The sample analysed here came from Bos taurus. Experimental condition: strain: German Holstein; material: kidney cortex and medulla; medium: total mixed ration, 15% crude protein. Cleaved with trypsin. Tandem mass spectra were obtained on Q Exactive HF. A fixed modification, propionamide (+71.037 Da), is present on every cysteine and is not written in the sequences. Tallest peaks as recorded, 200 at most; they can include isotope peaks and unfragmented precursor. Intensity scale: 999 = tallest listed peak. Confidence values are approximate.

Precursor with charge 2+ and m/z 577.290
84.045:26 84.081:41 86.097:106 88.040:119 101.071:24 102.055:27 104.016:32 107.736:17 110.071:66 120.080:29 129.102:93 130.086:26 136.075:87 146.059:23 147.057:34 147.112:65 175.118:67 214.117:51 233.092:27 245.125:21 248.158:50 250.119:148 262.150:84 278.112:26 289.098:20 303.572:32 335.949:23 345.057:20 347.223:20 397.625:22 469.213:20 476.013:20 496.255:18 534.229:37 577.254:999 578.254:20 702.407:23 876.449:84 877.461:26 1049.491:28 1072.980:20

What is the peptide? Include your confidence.
NYCNIQVTK (98%)

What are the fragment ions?
147.112 (y1), 248.158 (y2), 347.223 (y3), 702.407 (y6), 876.449 (y7), 278.112 (b2), 129.102 (y1-H2O), 130.086 (y1-NH3), 250.119 (a2), 84.045 (immonium Q-NH3), 84.081 (immonium K-NH3), 86.097 (immonium L/I), 101.071 (immonium Q), 136.075 (immonium Y)